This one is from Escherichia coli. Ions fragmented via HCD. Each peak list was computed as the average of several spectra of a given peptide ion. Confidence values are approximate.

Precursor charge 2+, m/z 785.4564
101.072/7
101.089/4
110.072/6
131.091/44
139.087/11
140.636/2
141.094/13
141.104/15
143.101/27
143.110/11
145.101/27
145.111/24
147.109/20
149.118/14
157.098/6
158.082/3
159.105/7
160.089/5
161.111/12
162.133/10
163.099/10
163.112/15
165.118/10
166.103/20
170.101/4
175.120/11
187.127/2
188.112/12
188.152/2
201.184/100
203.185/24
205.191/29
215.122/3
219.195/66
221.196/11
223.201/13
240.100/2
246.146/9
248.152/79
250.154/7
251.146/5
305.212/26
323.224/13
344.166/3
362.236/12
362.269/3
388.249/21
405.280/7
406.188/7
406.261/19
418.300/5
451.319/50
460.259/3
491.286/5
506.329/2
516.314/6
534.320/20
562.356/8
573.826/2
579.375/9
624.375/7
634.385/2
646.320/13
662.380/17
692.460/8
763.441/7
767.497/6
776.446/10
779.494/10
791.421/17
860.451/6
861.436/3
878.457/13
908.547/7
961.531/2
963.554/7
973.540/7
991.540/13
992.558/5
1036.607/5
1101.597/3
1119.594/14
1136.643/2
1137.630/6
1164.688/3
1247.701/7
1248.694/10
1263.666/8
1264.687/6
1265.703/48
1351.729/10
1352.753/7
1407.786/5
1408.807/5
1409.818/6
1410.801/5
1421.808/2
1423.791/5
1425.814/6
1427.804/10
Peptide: [+304.2054]-TQQESLQK[+304.2054], probability 99%
Mods: an iTRAQ 8-plex tag on the N-terminus and an iTRAQ 8-plex tag on K8
Formula: C53[13C]14H116N18[15N]2O22
Theoretical neutral mass: 1568.8983 Da
Intensity explained: 24%
Bonds covered: 7 of 7
Source protein: Carbamoyl phosphate synthase large chain (carB, P00968)
Protein positions: 390-397
Species: Escherichia coli
Residues the ladder does not order: none
Peaks accounted for: 451.319 (y1), 305.212 (whole tag), 534.320 (b2), 406.261 (b1), 791.421 (b4), 662.380 (b3), 1119.594 (b7), 878.457 (b5), 991.540 (b6), 779.494 (y4), 776.446 (p-18^2), 579.375 (y2), 692.460 (y3), 562.356 (y2-17), 101.072 (imm Q), 908.547 (y5), 973.540 (b6-18), 963.554 (a6), 860.451 (b5-18), 516.314 (b2-18), 1036.607 (y6), 992.558 (b6 iso1), 861.436 (b5-17), 1101.597 (b7-18), 634.385 (a3), 573.826 (y7-18^2), 506.329 (a2)